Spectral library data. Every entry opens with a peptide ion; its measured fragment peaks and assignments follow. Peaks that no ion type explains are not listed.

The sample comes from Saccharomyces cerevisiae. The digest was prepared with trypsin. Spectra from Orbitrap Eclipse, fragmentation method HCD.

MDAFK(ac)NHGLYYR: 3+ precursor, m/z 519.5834
136.076 22 Y immonium
175.119 37 y1
219.081 29 a2
247.075 51 b2
285.157 13 internal K(ac)N
318.113 15 b3
338.183 17 y2
404.710 15 y6^2
461.731 16 y7^2
484.218 22 y3-17
501.247 31 y3
546.784 66 y8^2
611.805 16 y9-17^2
614.331 17 y4
620.318 68 y9^2
647.324 16 y10-17^2
655.837 87 y10^2
671.352 91 y5
704.344 19 y11-18^2
704.840 27 y11-17^2
713.350 100 y11^2
808.411 64 y6
922.453 88 y7
1092.560 34 y8
How sure: 99%